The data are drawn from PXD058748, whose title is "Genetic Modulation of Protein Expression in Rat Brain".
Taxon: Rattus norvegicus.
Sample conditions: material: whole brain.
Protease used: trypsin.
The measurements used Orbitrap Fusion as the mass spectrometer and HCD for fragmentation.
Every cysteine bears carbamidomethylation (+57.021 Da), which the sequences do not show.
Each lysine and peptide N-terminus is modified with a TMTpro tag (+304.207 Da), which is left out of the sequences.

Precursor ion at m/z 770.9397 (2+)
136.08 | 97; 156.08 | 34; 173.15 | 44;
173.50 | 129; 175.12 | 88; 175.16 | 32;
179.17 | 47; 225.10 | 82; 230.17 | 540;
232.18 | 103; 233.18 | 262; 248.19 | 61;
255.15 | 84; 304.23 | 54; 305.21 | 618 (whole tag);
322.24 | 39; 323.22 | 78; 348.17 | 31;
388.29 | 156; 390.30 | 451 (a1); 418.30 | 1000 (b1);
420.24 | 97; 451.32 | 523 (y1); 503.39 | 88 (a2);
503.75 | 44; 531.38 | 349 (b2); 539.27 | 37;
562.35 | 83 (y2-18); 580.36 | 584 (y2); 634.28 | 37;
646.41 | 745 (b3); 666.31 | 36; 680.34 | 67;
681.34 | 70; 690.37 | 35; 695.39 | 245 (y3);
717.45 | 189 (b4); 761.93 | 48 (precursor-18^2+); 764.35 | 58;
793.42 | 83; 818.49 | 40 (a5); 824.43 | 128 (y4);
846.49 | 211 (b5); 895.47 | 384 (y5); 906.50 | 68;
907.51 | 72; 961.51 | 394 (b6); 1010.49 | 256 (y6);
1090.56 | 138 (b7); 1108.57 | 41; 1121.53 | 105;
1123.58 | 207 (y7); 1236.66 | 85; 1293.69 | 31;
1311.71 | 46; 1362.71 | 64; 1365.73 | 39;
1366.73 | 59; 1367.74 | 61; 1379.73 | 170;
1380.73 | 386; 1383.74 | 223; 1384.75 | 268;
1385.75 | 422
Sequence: LIDAEDEK
Posterior probability: 0.99
Could also be: nothing close
PTMs: only the fixed ones
Elemental formula: C55[13C]14H115N11[15N]4O23
Theoretical neutral mass: 1539.8641 Da
Mass error: +0.5 ppm
Matched intensity: 59%
Bond coverage: 7 of 7
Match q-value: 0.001
Protein match: RAB GTPase activating protein 1 (Rabgap1, D3ZX42)
Observed mass: 1539.865 Da